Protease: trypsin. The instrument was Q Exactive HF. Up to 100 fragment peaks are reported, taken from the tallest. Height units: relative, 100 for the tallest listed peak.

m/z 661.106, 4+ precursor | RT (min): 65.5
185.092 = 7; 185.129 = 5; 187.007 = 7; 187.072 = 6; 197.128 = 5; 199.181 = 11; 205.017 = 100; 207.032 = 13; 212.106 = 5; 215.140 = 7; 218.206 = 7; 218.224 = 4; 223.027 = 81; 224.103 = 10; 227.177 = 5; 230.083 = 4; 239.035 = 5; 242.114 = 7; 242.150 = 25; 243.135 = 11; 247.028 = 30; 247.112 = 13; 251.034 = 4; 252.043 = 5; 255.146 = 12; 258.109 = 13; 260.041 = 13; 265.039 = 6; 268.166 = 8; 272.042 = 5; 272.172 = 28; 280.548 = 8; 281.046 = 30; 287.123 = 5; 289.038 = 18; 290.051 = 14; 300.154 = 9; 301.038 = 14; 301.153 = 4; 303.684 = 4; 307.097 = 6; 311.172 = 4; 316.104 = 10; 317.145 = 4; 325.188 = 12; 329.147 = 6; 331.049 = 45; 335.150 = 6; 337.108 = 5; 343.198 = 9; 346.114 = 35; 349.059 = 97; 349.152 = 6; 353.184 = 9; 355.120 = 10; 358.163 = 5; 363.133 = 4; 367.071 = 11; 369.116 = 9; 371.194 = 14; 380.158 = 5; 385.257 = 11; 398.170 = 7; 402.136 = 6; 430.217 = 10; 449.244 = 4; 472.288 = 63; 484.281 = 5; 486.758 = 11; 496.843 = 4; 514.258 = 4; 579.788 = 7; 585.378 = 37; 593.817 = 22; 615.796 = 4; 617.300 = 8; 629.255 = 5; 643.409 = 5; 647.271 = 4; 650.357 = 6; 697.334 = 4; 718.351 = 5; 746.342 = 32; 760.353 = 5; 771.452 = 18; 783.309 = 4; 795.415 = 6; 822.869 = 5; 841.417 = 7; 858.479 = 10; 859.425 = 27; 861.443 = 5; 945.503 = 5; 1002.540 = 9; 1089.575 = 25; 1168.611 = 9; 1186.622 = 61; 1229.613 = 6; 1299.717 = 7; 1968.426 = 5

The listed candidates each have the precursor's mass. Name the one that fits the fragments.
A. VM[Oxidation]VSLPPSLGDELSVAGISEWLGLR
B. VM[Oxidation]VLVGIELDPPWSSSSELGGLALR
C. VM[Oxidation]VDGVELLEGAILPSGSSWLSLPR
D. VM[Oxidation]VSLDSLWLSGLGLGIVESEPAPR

(C)
Matches among the b and y ions: 1 for A, 3 for B, 17 for C and 3 for D.

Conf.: very strong, 99%
What each peak is: 272.172 [y2 +PR], 385.257 [y3 +L], 472.288 [y4 +S], 585.378 [y5 +L], 771.452 [y6 +W], 858.479 [y7 +S], 1002.540 [y9 +GS], 1089.575 [y10 +S], 1186.622 [y11 +P], 593.817 [y11²⁺], 1299.717 [y12 +L], 650.357 [y12²⁺], 247.112 [b2 +VM[Oxidation]], 617.300 [b6], 746.342 [b7 +E], 859.425 [b8 +L], 1229.613 [b12], 255.146 [y2-NH3], 1168.611 [y11-H2O], 841.417 [b8-H2O], 718.351 [a7], 224.103 [internal PSG-H2O], 242.114 [internal PSG], 242.150 [internal GAI], 258.109 [internal EGA], 300.154 [internal LEG], 329.147 [internal PSGS], 371.194 [internal VDGV]